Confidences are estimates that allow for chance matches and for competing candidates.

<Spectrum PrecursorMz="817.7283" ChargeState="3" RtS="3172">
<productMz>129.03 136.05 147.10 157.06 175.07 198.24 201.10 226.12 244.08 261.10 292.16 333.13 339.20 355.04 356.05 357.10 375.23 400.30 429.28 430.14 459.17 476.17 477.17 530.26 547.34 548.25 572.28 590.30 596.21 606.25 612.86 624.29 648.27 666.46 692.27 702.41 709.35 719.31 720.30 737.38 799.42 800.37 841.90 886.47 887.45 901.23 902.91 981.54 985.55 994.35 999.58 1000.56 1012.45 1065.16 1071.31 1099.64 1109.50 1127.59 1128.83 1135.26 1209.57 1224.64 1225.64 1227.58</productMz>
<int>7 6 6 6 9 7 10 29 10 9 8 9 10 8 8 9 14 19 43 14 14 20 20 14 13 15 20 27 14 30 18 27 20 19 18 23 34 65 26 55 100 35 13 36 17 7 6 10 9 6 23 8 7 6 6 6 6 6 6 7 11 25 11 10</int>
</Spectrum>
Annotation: 799.42 (y8), 429.28 (y4), 886.47 (y9), 800.37 (y8 isotope), 1224.64 (y12), 702.41 (y7), 999.58 (y10), 400.30 (y8++), 612.86 (y12++), 887.45 (y9 isotope), 430.14 (y4 isotope), 530.26 (y5), 375.23 (b4), 1209.57 (b11-H2O), 1225.64 (y12 isotope), 244.08 (b3-H2O or y2-NH3), 1227.58 (b11), 981.54 (y10-H2O), 175.07 (b2), 357.10 (b4-H2O), 261.10 (y2), 1000.56 (y10 isotope), 901.23 (y17++), 129.03 (y1-H2O), 1012.45 (b9), 1109.50 (b10-NH3), 157.06 (b2-H2O), 994.35 (b9-H2O), 1127.59 (y11), 136.05 (Y immonium)
First choice: SSSLEM(ox)TPYNTPQLSPATTPANK (firm, 99%)
Mods: oxidation on M6
Calculated mass: 2450.1635 Da
Error: -0.2 ppm
Explained intensity: 47%
Bonds covered: 13 of 22
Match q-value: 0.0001
Protein: GTPase-activating protein and VPS9 domain-containing protein 1 (GAPVD1, Q14C86)
Protein's organism: Homo sapiens

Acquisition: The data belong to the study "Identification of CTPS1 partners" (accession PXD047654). The biological source of the sample is Homo sapiens. The digestion used trypsin. Fragmentation by HCD; spectra measured on Orbitrap Fusion. Fragment m/z values are accurate only to about 0.5.